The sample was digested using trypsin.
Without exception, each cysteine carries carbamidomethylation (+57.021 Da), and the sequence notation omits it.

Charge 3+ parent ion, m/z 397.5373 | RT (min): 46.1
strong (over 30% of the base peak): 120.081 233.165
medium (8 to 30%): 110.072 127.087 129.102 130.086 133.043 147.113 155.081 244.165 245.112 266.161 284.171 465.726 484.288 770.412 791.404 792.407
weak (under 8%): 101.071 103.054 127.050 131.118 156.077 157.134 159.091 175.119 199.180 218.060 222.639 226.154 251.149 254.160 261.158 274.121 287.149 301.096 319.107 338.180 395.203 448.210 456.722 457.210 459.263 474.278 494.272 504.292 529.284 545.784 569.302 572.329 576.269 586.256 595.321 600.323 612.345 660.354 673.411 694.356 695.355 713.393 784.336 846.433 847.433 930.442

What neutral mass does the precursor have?
By the relation M = (m/z − 1.00728) × 3, M is 1189.590 Da.

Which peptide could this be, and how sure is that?
FICGTQSIHK, probability 99%

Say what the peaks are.
m/z 147.113: y1
m/z 284.171: y2
m/z 484.288: y4
m/z 612.345: y5
m/z 713.393: y6
m/z 770.412: y7
m/z 930.442: y8
m/z 465.726: y8^2+
m/z 261.158: b2
m/z 129.102: y1-H2O
m/z 130.086: y1-NH3
m/z 266.161: y2-H2O
m/z 595.321: y5-NH3
m/z 456.722: y8-H2O^2+
m/z 457.210: y8-NH3^2+
m/z 233.165: a2
m/z 218.060: int. CG
m/z 251.149: int. IH
m/z 274.121: int. IC
m/z 301.096: int. CGT-H2O
m/z 319.107: int. CGT
m/z 338.180: int. SIH
m/z 101.071: immonium Q
m/z 110.072: immonium H
m/z 120.081: immonium F
m/z 133.043: immonium C(cam)

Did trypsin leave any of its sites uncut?
Missed cleavages: none.